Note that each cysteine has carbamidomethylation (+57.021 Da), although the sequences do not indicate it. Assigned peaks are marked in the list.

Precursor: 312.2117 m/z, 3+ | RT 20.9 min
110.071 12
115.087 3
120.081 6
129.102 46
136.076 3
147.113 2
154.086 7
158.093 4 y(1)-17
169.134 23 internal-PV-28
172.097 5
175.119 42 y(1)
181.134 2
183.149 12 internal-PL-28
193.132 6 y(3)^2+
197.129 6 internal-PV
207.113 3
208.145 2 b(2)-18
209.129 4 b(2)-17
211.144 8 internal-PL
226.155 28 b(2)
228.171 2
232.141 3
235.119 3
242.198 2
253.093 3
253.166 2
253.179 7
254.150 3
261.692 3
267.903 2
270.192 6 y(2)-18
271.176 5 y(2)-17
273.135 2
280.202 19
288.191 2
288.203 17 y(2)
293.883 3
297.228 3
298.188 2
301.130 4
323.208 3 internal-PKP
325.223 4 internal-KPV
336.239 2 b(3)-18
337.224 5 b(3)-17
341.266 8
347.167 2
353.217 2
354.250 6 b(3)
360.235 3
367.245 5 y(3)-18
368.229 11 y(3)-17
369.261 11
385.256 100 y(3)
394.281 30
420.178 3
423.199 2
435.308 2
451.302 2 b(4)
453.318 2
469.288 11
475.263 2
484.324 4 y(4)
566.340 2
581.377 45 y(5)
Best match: KPKPVPLR - almost certain, 99%
Formula: C44H79N13O9
Calculated monoisotopic mass: 933.6124 Da
Bonds covered: 6 of 7
Order not fixed by the main ion series: K1-P2

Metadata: Organism of origin: Homo sapiens. Sample details: clinical group: histologically normal; time: adult; material: rectum; extract: basic reversed-phase peptide fractionation; method: basic reversed-phase fractionation, LTQ Orbitrap Elite; fraction: 21. Proteins were cut into peptides with trypsin. The data were collected using HCD fragmentation.